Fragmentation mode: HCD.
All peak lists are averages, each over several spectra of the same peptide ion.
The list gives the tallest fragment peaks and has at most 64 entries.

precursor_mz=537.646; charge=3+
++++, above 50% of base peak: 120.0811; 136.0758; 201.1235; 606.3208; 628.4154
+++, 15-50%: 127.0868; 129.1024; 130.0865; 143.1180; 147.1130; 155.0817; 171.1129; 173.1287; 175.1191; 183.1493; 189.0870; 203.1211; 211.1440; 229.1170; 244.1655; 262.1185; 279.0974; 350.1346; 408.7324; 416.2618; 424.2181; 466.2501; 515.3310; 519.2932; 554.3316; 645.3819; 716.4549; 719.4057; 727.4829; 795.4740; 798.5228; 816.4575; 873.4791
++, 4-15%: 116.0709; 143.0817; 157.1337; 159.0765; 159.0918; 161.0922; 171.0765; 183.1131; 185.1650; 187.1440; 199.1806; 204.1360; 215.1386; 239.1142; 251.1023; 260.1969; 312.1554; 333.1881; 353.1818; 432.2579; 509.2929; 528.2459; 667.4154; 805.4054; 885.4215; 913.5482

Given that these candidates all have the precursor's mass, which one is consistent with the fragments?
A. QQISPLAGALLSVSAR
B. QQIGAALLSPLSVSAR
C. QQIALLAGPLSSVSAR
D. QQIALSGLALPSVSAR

Answer: C

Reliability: almost certain
Fragment ions:
| m/z | ion |
|---|---|
| 175.12 | y1+ |
| 239.11 | b2-H2O+ |
| 333.19 | y3+ |
| 353.18 | b3-NH3+ |
| 408.73 | y8++ |
| 424.22 | b4-NH3+ |
| 432.26 | y4+ |
| 519.29 | y5+ |
| 554.33 | b5+ |
| 606.32 | y6+ |
| 667.42 | b6+ |
| 719.41 | y7+ |
| 795.47 | b8+ |
| 816.46 | y8+ |
| 873.48 | y9+ |